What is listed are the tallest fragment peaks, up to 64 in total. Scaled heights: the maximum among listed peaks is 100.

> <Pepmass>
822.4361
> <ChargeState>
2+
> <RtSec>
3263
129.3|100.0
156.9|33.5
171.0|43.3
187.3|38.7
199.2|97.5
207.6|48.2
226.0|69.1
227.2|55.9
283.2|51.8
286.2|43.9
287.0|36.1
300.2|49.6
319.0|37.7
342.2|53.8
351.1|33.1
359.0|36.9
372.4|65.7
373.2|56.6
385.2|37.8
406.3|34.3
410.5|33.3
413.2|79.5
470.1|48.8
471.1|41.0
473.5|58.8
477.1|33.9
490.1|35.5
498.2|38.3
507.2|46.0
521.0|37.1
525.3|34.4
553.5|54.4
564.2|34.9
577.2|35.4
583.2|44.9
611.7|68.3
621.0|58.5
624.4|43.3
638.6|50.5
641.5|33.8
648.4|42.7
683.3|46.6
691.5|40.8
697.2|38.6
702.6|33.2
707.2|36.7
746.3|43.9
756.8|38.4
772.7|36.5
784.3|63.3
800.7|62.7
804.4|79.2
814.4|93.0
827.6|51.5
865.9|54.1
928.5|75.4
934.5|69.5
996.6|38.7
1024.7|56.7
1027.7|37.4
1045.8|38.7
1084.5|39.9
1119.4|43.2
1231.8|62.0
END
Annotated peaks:
372.4	y3
928.5	y9
1027.7	y10
1084.5	y11
342.2	b3
413.2	b4
199.2	a2
Candidates, best first:
- ILDAFGVTPDAGDPKK (prob. 99%)
Modifications: none | Chemical formula: C74H118N18O24 | Calculated monoisotopic mass: 1642.8566 Da | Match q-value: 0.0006 | Source protein: Uncharacterized protein (TK0001_3307, A0A2N9ARH2) | Neutral mass: 1642.858 Da | Stretches of unproven order: I1-D3, T8-D13, P14-K16

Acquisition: Derived from Methylorubrum extorquens PA1. Sample details: strain: PA1; material: bacterial cells. Proteolytic enzyme: trypsin. Instrument: Orbitrap Fusion (fragmentation by HCD). Fragment m/z values are accurate only to about 0.5.